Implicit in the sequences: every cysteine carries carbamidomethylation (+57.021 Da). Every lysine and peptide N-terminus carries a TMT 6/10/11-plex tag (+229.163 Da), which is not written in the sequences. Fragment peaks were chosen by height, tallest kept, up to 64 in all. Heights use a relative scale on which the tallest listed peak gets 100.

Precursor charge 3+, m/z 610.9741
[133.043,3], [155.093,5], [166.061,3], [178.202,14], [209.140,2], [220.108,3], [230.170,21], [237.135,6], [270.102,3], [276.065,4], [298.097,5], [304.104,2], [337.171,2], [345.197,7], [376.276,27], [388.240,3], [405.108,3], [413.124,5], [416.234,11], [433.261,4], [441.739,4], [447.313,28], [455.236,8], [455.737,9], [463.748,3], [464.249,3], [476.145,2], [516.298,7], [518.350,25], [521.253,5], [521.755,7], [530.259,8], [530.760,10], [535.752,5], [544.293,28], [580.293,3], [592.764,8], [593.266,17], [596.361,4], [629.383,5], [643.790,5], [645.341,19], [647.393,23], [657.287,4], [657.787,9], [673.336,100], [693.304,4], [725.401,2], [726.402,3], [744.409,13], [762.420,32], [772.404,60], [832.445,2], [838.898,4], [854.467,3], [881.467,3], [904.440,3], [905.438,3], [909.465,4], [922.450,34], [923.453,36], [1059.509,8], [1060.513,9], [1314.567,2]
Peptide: DAQEVHCDEAAK
How sure: 99%
PTMs: only the fixed ones
Precursor error: +1.2 ppm
Matched intensity: 85%
Residues the ladder does not order: none
Fragment ions: 376.276 -> y1, 447.313 -> y2, 518.350 -> y3, 647.393 -> y4, 762.420 -> y5, 922.450 -> y6, 1059.509 -> y7, 530.259 -> y7 2+, 345.197 -> b1, 416.234 -> b2, 544.293 -> b3, 673.336 -> b4, 772.404 -> b5, 909.465 -> b6, 455.236 -> b6 2+, 592.764 -> b8 2+, 657.287 -> b9 2+, 629.383 -> y4-H2O, 744.409 -> y5-H2O, 904.440 -> y6-H2O, 521.253 -> y7-H2O 2+, 388.240 -> a2, 516.298 -> a3, 645.341 -> a4, 881.467 -> a6, 209.140 -> internal VH-CO, 237.135 -> internal VH, 270.102 -> internal HC-CO, 276.065 -> internal CD, 298.097 -> internal HC, 405.108 -> internal CDE, 413.124 -> internal HCD, 476.145 -> internal CDEA, 133.043 -> immonium C(cam), 230.170 -> whole tag, 455.737 -> b6 2+ iso1, 521.755 -> y7-H2O 2+ iso1, 530.760 -> y7 2+ iso1, 905.438 -> y6-H2O iso1, 923.453 -> y6 iso1, 1060.513 -> y7 iso1

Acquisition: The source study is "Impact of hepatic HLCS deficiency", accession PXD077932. The sample derives from Mus musculus. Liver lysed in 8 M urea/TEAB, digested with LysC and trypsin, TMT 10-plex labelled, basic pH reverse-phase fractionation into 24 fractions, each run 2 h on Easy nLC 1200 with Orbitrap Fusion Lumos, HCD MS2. Conditions of this sample: run type: fraction series; material: liver; genotype: Hlcs floxed; time: 24 h fasted; tmt mix: eGFP-injected control and iCre-injected Hlcs liver knockout; fraction: 3. Digestion protease: trypsin. How were the spectra acquired? On Orbitrap Fusion Lumos, using HCD.